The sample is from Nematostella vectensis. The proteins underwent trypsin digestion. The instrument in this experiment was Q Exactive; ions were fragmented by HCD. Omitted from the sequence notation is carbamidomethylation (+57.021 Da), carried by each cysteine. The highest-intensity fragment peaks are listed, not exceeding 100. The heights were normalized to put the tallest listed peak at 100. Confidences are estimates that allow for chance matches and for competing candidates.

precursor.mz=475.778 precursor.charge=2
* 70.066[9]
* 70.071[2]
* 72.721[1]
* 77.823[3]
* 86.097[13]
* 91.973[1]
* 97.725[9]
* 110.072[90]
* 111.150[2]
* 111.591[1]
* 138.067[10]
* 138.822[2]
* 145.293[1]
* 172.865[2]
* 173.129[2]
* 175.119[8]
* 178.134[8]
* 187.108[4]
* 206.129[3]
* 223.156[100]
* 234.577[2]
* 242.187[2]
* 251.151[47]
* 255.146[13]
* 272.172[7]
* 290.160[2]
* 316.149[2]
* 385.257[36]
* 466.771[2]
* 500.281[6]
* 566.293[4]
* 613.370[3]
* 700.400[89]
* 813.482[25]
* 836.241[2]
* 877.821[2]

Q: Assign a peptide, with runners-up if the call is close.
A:
#1 HISLDIPR - 0.99

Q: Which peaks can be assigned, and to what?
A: 175.119 (y1), 272.172 (y2), 385.257 (y3), 500.281 (y4), 613.370 (y5), 700.400 (y6), 813.482 (y7), 251.151 (b2), 566.293 (b5), 255.146 (y2-NH3), 223.156 (a2), 466.771 (prec-H2O^2+), 316.149 (internal SLD), 70.066 (imm. P), 86.097 (imm. L/I), 110.072 (imm. H)

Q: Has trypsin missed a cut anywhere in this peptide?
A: Missed sites: 0.

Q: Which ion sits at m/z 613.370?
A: m/z 613.370, ion y5, the last 5 residues (LDIPR), charge 1+.

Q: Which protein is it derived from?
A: Vitellogenin (NEMVEDRAFT_v1g205229, A7S177), residues 1051 to 1058.